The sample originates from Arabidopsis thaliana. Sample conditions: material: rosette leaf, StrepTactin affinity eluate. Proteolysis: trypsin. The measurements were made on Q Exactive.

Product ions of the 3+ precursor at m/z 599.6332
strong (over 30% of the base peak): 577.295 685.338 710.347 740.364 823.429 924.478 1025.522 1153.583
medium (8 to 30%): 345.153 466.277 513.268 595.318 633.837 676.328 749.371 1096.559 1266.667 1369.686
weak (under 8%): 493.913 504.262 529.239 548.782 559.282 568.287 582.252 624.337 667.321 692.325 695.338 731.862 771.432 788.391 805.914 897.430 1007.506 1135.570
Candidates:
1) GELQCIGATTLDEYRK, tentative, 50%
2) GELQCIGATTIDEYRK, tentative, 50%
Precursor neutral mass: 1795.878 Da
Ion assignments (top candidate): 466.277 (y3+), 504.262 (y8-H2O++), 513.268 (y8++), 548.782 (y9++), 568.287 (y10-H2O++), 577.295 (y10++), 595.318 (y4+), 633.837 (y11++), 685.338 (y12++), 710.347 (y5+), 740.364 (y13-H2O++), 749.371 (y13++), 805.914 (y14++), 823.429 (y6+), 924.478 (y7+), 1007.506 (y8-H2O+), 1025.522 (y8+), 1096.559 (y9+), 1135.570 (y10-H2O+), 1153.583 (y10+), 1266.667 (y11+), 1369.686 (y12+)